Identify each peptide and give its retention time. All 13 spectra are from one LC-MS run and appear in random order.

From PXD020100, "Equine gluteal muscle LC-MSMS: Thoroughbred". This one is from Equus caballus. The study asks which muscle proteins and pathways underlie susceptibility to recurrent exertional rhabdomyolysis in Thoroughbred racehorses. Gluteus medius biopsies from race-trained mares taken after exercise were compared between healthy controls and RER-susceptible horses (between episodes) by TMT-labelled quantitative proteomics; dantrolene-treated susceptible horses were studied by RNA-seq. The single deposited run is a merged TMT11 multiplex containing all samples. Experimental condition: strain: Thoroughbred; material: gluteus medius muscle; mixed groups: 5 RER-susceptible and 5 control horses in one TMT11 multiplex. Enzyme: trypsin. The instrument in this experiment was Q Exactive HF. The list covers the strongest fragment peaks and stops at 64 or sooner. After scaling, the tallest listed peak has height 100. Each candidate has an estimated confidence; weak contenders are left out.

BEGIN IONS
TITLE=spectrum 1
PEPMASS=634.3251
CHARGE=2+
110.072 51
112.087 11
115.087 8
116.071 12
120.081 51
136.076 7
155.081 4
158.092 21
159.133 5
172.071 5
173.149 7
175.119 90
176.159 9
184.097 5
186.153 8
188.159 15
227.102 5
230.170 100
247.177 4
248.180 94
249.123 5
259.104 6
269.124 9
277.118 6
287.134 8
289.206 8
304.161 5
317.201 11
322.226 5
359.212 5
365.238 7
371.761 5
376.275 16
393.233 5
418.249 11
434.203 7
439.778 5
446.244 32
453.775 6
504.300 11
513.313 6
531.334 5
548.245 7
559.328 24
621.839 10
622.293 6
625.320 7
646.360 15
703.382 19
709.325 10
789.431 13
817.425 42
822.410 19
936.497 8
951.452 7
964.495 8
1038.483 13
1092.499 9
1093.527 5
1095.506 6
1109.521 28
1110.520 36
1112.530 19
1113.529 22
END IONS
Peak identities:
175.119	y1
304.161	y2
622.293	y5
709.325	y6
822.410	y7
951.452	y8
317.201	b1
446.244	b2
559.328	b3
646.360	b4
703.382	b5
817.425	b6
964.495	b7
1093.527	b8
158.092	y1-NH3
287.134	y2-NH3
434.203	y3-NH3
548.245	y4-NH3
289.206	a1
418.249	a2
531.334	a3
789.431	a6
936.497	a7
625.320	precursor-H2O++
172.071	GN internal
249.123	FE-CO internal
259.104	SGN internal
277.118	FE internal
112.087	Imm-R-NH3
120.081	Imm-F
230.170	whole tag
Best match: [+229.1629]-SELSGNFER, confident
Retention time: 48.8 min

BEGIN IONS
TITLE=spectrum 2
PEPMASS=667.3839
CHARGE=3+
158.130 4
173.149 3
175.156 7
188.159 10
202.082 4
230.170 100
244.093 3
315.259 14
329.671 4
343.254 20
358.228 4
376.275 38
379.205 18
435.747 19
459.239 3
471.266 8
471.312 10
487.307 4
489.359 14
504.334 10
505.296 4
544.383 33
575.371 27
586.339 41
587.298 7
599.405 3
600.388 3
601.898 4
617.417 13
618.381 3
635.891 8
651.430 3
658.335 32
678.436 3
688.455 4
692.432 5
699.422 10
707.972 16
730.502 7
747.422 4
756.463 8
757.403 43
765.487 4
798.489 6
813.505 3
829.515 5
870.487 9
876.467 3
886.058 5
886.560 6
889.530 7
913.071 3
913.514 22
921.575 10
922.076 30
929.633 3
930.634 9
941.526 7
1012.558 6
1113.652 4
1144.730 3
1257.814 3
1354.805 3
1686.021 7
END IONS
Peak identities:
376.275	y1
504.334	y2
575.371	y3
688.455	y4
889.530	y6
459.239	b2
587.298	b4
658.335	b5
757.403	b6
870.487	b7
941.526	b8
1012.558	b9
487.307	y2-NH3
1113.652	y9-NH3
244.093	DGA internal
230.170	whole tag
Best match: [+229.1629]-NDGAAVLAAVSNIAQK[+229.1629], confident
Retention time: 98.9 min

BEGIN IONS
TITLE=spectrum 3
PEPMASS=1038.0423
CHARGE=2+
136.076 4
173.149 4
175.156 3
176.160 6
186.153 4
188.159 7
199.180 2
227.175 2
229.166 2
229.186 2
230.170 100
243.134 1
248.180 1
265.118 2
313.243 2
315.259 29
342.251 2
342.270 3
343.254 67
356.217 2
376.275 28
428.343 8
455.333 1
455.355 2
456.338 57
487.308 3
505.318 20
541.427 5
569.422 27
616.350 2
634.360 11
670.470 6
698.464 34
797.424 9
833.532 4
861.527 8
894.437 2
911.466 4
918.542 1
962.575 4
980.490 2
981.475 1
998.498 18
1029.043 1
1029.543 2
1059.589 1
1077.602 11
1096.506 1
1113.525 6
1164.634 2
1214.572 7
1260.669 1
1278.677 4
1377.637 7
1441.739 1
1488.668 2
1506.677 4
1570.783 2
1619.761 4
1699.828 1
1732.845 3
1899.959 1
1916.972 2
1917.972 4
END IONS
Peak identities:
376.275	y1
505.318	y2
634.360	y3
797.424	y4
911.466	y5
998.498	y6
1113.525	y7
1214.572	y8
1377.637	y9
1506.677	y10
1619.761	y11
1732.845	y12
343.254	b1
456.338	b2
569.422	b3
698.464	b4
861.527	b5
962.575	b6
1077.602	b7
1164.634	b8
1278.677	b9
1441.739	b10
1570.783	b11
1699.828	b12
487.308	y2-H2O
616.350	y3-H2O
894.437	y5-NH3
980.490	y6-H2O
981.475	y6-NH3
1096.506	y7-NH3
1488.668	y10-H2O
1059.589	b7-H2O
1260.669	b9-H2O
315.259	a1
428.343	a2
541.427	a3
670.470	a4
833.532	a5
1029.043	precursor-H2O++
1029.543	precursor-NH3++
199.180	LL-CO internal
227.175	LL internal
243.134	LE internal
265.118	YT internal
356.217	LLE internal
136.076	Imm-Y
230.170	whole tag
Best match: [+229.1629]-LLLEYTDSNYEEK[+229.1629], confident
Retention time: 90.9 min

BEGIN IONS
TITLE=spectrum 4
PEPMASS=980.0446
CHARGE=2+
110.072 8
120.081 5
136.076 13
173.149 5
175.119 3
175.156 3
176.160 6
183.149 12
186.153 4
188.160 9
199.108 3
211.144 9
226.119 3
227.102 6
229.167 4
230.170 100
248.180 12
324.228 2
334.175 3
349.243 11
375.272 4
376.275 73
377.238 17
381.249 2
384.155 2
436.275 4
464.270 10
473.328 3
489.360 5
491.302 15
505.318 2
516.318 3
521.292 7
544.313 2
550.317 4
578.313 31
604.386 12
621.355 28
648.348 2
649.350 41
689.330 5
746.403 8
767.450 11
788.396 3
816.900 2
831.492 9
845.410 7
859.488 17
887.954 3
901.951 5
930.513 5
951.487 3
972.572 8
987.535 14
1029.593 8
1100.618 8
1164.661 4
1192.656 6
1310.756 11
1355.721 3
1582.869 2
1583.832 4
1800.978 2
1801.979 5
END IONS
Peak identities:
376.275	y1
491.302	y2
604.386	y3
767.450	y4
930.513	y5
987.535	y6
1100.618	y7
1310.756	y9
1582.869	y13
377.238	b1
464.270	b2
521.292	b3
578.313	b4
649.350	b5
746.403	b6
859.488	b7
972.572	b8
1029.593	b9
1192.656	b10
1355.721	b11
1583.832	b13
349.243	a1
436.275	a2
550.317	a4
621.355	a5
831.492	a7
1164.661	a10
183.149	PI-CO internal
211.144	PI internal
226.119	GAP internal
324.228	PIL internal
334.175	LGY internal
381.249	PILG internal
384.155	GYY internal
544.313	PILGY internal
120.081	Imm-F
136.076	Imm-Y
230.170	whole tag
Best match: [+229.1629]-FSGGAPILGYYIDK[+229.1629], confident
Retention time: 102.6 min

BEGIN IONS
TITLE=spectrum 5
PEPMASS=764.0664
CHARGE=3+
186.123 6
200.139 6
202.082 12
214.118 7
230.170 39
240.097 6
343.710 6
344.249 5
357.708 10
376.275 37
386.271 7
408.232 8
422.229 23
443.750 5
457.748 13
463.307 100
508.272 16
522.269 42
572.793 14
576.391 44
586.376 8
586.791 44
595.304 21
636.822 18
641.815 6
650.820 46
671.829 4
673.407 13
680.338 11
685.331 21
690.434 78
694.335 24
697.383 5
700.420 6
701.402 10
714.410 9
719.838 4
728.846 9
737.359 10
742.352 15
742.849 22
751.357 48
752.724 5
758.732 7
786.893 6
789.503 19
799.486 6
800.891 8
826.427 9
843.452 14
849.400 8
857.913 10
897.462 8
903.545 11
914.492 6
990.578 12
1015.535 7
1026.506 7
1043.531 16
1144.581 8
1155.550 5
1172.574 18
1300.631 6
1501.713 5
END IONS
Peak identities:
376.275	y1
463.307	y2
576.391	y3
690.434	y4
789.503	y5
903.545	y6
990.578	y7
386.271	b1
714.410	b4
357.708	b4++
843.452	b5
422.229	b5++
914.492	b6
457.748	b6++
1043.531	b7
522.269	b7++
1172.574	b8
586.791	b8++
1300.631	b9
650.820	b9++
694.335	b10++
1501.713	b11
751.357	b11++
800.891	b12++
857.913	b13++
673.407	y4-NH3
697.383	b4-NH3
826.427	b5-NH3
897.462	b6-NH3
1026.506	b7-NH3
1155.550	b8-NH3
641.815	b9-H2O++
685.331	b10-H2O++
742.352	b11-H2O++
742.849	b11-NH3++
849.400	b13-NH3++
1015.535	a7
1144.581	a8
186.123	NV-CO internal
202.082	SN internal
214.118	NV internal
230.170	whole tag
Best match: [+229.1629]-RQAEEAEEQSNVNLSK[+229.1629], confident
Retention time: 45.0 min

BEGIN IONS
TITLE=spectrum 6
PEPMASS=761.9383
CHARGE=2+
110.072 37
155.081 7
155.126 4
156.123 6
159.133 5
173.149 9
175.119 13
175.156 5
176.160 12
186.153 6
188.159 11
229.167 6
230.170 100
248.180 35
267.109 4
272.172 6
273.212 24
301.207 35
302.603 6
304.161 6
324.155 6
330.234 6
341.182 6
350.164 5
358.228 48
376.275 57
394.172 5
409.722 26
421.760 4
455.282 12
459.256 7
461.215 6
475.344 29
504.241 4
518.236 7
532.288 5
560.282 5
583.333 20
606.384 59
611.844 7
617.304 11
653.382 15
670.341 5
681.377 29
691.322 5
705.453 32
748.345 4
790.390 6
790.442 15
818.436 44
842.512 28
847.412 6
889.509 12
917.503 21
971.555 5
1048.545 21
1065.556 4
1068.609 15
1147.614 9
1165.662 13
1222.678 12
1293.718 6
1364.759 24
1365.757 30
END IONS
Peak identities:
376.275	y1
475.344	y2
606.384	y3
705.453	y4
842.512	y5
421.760	y5++
971.555	y6
1068.609	y7
1165.662	y8
583.333	y8++
1222.678	y9
611.844	y9++
301.207	b1
358.228	b2
455.282	b3
681.377	b5
818.436	b6
409.722	b6++
917.503	b7
459.256	b7++
1048.545	b8
1147.614	b9
273.212	a1
330.234	a2
653.382	a5
790.442	a6
889.509	a7
155.081	GP internal
267.109	EH internal
324.155	PPE internal
461.215	PPEH internal
560.282	PPEHV internal
691.322	PPEHVM internal
110.072	Imm-H
230.170	whole tag
Best match: [+229.1629]-AGPPEHVMVK[+229.1629], confident
Retention time: 45.8 min

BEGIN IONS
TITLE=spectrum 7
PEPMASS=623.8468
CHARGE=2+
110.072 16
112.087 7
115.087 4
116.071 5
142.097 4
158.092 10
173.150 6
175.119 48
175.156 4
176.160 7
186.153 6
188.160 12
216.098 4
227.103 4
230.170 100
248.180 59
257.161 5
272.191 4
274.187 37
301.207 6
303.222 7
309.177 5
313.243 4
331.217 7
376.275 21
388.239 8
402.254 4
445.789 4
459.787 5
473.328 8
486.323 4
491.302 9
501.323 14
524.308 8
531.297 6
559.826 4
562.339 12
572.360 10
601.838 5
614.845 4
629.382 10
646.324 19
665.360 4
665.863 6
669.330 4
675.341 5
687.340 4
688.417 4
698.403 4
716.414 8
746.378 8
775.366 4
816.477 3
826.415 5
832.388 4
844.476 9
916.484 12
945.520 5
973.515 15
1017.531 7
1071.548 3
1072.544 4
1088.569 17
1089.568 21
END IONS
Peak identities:
175.119	y1
274.187	y2
675.341	y6
746.378	y7
916.484	y9
331.217	b1
388.239	b2
501.323	b3
572.360	b4
629.382	b5
716.414	b6
844.476	b7
973.515	b8
158.092	y1-NH3
257.161	y2-NH3
698.403	b6-H2O
303.222	a1
473.328	a3
688.417	a6
816.477	a7
945.520	a8
614.845	precursor-H2O++
216.098	AGS internal
112.087	Imm-R-NH3
230.170	whole tag
Best match: [+229.1629]-TGIAGSQEVR, confident
Retention time: 36.8 min

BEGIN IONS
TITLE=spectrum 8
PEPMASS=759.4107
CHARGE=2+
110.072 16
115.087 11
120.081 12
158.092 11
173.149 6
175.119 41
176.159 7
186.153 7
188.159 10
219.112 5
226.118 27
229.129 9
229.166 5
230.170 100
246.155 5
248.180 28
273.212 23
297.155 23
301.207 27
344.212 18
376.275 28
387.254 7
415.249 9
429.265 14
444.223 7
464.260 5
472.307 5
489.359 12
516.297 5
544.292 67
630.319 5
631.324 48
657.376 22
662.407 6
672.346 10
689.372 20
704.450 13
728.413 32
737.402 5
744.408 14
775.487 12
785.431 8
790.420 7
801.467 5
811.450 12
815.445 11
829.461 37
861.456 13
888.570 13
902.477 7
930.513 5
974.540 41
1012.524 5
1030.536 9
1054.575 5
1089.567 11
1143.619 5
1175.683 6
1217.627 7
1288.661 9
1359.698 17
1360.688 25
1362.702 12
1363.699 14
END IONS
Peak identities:
175.119	y1
246.155	y2
464.260	y4
689.372	y6
790.420	y7
861.456	y8
974.540	y9
1089.567	y10
1217.627	y11
301.207	b1
429.265	b2
544.292	b3
657.376	b4
728.413	b5
829.461	b6
1054.575	b8
158.092	y1-NH3
229.129	y2-NH3
672.346	y6-NH3
811.450	b6-H2O
273.212	a1
516.297	a3
801.467	a6
219.112	AF internal
226.118	PQ internal
297.155	PQA internal
444.223	PQAF internal
120.081	Imm-F
230.170	whole tag
Best match: [+229.1629]-AQDLATPQAFAR, confident
Probably mixed in: [+229.1629]-NATDIASQIK[+229.1629], 2+, precursor 759.94. Ions: y1 376.275, b2 415.249, y2 489.359, b4 631.324, y4 704.450, b5 744.408, y5 775.487, b6 815.445, y6 888.570, b7 902.477, b8 1030.536, b9 1143.619, y9 1175.683
Retention time: 65.0 min

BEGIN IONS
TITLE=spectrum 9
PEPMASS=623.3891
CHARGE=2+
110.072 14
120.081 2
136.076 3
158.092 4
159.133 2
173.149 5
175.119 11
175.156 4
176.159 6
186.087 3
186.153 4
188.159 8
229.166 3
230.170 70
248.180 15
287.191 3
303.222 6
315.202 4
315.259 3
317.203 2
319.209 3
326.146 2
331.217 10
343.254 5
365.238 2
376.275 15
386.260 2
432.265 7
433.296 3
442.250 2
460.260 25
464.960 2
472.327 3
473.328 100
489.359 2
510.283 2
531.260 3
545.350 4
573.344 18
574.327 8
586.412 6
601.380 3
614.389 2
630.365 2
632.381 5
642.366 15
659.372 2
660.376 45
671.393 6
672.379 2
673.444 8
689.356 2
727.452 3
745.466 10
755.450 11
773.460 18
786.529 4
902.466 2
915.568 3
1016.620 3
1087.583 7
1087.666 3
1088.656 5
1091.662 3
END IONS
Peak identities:
376.275	y1
473.328	y2
586.412	y3
673.444	y4
786.529	y5
915.568	y6
331.217	b1
460.260	b2
573.344	b3
660.376	b4
773.460	b5
442.250	b2-H2O
642.366	b4-H2O
755.450	b5-H2O
303.222	a1
432.265	a2
545.350	a3
632.381	a4
745.466	a5
614.389	precursor-H2O++
230.170	whole tag
Best match: [+229.1629]-TELSIPK[+229.1629], confident
Retention time: 65.8 min

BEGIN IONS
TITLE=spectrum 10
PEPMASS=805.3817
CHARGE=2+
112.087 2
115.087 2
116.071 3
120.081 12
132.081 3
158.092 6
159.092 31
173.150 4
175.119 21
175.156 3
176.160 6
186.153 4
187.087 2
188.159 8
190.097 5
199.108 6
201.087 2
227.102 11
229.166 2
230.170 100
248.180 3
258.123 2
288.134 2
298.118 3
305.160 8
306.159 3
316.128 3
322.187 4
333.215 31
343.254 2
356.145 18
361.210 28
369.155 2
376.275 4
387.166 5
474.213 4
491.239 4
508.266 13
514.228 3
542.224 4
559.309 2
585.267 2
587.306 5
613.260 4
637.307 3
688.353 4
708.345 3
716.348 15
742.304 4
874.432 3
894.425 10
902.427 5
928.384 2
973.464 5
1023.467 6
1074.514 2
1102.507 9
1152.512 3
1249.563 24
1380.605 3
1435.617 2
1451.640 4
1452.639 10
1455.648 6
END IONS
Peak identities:
175.119	y1
322.187	y2
508.266	y3
637.307	y4
708.345	y5
894.425	y6
1023.467	y7
1152.512	y8
1249.563	y9
361.210	b1
587.306	b3
716.348	b4
902.427	b5
973.464	b6
1102.507	b7
158.092	y1-NH3
305.160	y2-NH3
491.239	y3-NH3
333.215	a1
559.309	a3
688.353	a4
874.432	a5
1074.514	a7
199.108	PE-CO internal
201.087	AE internal
227.102	PE internal
258.123	WA internal
288.134	EW-CO internal
298.118	EW-H2O internal
316.128	EW internal
356.145	PEE internal
369.155	EWA-H2O internal
387.166	EWA internal
542.224	PEEW internal
613.260	PEEWA internal
742.304	PEEWAE internal
112.087	Imm-R-NH3
120.081	Imm-F
159.092	Imm-W
230.170	whole tag
Best match: [+229.1629]-MPEEWAEWFR, confident
Retention time: 109.4 min

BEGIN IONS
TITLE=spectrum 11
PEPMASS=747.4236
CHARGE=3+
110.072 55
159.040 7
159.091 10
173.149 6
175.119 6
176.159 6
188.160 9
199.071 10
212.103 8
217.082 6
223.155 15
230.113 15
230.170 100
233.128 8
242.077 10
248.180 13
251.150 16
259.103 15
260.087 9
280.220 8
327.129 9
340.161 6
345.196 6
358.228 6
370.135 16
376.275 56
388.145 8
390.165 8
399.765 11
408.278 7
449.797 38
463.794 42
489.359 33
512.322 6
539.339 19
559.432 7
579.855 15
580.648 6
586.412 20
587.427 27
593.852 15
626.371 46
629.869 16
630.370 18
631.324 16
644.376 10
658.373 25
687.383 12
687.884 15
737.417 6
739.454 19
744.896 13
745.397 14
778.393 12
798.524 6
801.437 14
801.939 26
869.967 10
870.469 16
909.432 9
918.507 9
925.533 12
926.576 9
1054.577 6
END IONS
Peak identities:
376.275	y1
539.339	y2
626.371	y3
739.454	y4
925.533	y5
1054.577	y6
587.427	b1
798.524	b3
399.765	b3++
926.576	b4
463.794	b4++
512.322	b5++
593.852	b6++
658.373	b7++
559.432	a1
340.161	PNQ internal
390.165	PYE internal
159.091	Imm-W
230.170	whole tag
Best match: [+229.1629]-K[+229.1629]PNQPYEWLSYK[+229.1629], confident
Retention time: 76.3 min

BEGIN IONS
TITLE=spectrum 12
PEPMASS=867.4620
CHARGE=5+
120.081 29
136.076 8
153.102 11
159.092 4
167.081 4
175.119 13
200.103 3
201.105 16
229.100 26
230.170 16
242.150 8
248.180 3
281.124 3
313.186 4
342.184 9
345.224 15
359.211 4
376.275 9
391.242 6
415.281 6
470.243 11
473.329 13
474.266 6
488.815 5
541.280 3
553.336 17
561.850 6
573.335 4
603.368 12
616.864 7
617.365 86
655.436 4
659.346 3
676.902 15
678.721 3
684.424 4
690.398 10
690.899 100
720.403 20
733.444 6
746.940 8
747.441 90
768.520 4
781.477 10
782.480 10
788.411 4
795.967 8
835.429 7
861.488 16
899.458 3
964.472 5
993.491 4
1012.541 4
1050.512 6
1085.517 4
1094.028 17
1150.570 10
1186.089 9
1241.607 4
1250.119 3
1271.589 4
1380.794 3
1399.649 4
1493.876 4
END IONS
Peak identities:
175.119	y1
345.224	y3
474.266	y4
573.335	y5
720.403	y6
835.429	y7
964.472	y8
1271.589	y11
1399.649	y12
993.491	y15++
1050.512	y16++
1094.028	y17++
1150.570	y18++
1186.089	y19++
1250.119	y20++
415.281	b3++
488.815	b4++
553.336	b5++
617.365	b6++
1380.794	b7
690.899	b7++
1493.876	b8
747.441	b8++
795.967	b9++
861.488	b10++
1085.517	y17-NH3++
1241.607	y20-NH3++
200.103	QA internal
201.105	PM-CO internal
229.100	PM internal
242.150	LQ internal
313.186	LQA internal
342.184	LPM internal
470.243	PMLQ internal
541.280	PMLQA internal
120.081	Imm-F
136.076	Imm-Y
230.170	whole tag
Best match: [+229.1629]-K[+229.1629]IEFEQFLPMLQAISNNK[+229.1629]DQGSYEDFVEGLR, confident
Retention time: 120.9 min

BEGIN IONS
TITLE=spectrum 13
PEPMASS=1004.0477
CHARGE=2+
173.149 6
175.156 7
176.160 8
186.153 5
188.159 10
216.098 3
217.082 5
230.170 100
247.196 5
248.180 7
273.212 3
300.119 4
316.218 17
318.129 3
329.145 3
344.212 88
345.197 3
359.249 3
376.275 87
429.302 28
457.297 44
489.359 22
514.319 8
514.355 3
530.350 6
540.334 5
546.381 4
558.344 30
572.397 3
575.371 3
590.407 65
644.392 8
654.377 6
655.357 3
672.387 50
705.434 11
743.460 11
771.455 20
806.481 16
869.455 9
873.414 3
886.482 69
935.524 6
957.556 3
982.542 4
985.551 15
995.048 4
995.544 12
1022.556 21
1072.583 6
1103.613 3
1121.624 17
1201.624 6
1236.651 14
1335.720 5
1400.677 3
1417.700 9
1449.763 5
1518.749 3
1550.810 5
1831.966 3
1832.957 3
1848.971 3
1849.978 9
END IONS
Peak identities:
376.275	y1
489.359	y2
590.407	y3
705.434	y4
806.481	y5
935.524	y6
1022.556	y7
1121.624	y8
1236.651	y9
1335.720	y10
1449.763	y11
1550.810	y12
344.212	b1
457.297	b2
558.344	b3
672.387	b4
771.455	b5
886.482	b6
985.551	b7
1072.583	b8
1201.624	b9
1417.700	b11
1518.749	b12
359.249	y1-NH3
572.397	y3-H2O
1103.613	y8-H2O
540.334	b3-H2O
654.377	b4-H2O
655.357	b4-NH3
869.455	b6-NH3
1400.677	b11-NH3
316.218	a1
429.302	a2
530.350	a3
644.392	a4
743.460	a5
957.556	a7
995.048	precursor-H2O++
995.544	precursor-NH3++
216.098	TN internal
217.082	SE internal
300.119	SET-H2O internal
318.129	SET internal
329.145	NVD internal
230.170	whole tag
Best match: [+229.1629]-NLTNVDVSETDTIK[+229.1629], confident
Retention time: 74.1 min